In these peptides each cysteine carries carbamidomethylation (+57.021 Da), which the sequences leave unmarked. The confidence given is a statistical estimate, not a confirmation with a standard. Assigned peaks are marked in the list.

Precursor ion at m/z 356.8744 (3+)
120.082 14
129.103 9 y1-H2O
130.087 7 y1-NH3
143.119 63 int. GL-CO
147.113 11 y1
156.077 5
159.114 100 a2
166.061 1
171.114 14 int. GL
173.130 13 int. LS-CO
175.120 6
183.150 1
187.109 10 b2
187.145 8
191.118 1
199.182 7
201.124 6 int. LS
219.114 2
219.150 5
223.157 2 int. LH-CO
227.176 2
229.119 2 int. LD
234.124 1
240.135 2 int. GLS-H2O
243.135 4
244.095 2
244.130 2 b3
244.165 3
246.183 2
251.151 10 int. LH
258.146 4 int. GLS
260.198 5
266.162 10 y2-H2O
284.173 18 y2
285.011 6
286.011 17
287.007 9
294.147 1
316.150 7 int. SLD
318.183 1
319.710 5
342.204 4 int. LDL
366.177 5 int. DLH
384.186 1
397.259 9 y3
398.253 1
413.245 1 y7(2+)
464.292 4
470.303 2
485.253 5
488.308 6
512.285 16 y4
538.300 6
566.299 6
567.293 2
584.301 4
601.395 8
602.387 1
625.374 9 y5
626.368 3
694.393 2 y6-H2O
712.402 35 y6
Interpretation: SVGLSLDLHK
Conf.: firm
Other contenders: none found
Modified residues: none
Chemical formula: C47H81N13O15
Calculated monoisotopic mass: 1067.5975 Da
Error: +3.6 ppm
Matched intensity: 70%
Bonds covered: 8 of 9

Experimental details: The analysed material came from Arabidopsis thaliana. Soluble proteins from ground 6 DAS seedlings in HEPES buffer, short SDS-PAGE, in-gel trypsin digestion; nanoLC on a 40 cm C18 column, 60 min gradient, Q Exactive HF DDA (top 30). Proteolysis was carried out with trypsin.